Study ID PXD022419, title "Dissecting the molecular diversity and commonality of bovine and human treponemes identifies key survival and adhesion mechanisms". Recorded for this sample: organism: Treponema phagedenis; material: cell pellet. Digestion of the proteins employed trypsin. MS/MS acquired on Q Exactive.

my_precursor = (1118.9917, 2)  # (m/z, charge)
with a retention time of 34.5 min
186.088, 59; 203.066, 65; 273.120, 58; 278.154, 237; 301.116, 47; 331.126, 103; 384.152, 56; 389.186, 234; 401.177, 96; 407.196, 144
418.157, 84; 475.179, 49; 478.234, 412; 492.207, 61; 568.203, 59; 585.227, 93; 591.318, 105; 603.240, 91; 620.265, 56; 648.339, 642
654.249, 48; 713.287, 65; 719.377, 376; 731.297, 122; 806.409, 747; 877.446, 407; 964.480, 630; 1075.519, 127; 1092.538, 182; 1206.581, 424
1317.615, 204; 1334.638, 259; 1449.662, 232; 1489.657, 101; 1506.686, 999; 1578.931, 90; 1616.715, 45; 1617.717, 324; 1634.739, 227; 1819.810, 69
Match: SDQSGQQGDQNQSASAGLAEMK, probability 0.99
PTMs: none; Monoisotopic mass: 2235.9662 Da; Bond coverage: 19 of 21; Order not fixed by the main ion series: S1-D2, M21-K22
Peak annotations: y2 = 278.15; y3 = 407.20; y4 = 478.23; y5 = 591.32; y6 = 648.34; y7 = 719.38; y8 = 806.41; y9 = 877.45; y10 = 964.48; y11 = 1092.54; y12 = 1206.58; y13 = 1334.64; y14 = 1449.66; y15 = 1506.69; y16 = 1634.74; b2 = 203.07; b3 = 331.13; b4 = 418.16; b5 = 475.18; b6 = 603.24; b7 = 731.30; y3-18 = 389.19; y11-17 = 1075.52; y13-17 = 1317.62; y15-17 = 1489.66; y16-17 = 1617.72; b6-18 = 585.23; b7-18 = 713.29; internal GQ = 186.09; internal QSG = 273.12; internal QGD = 301.12; internal QSGQ = 401.18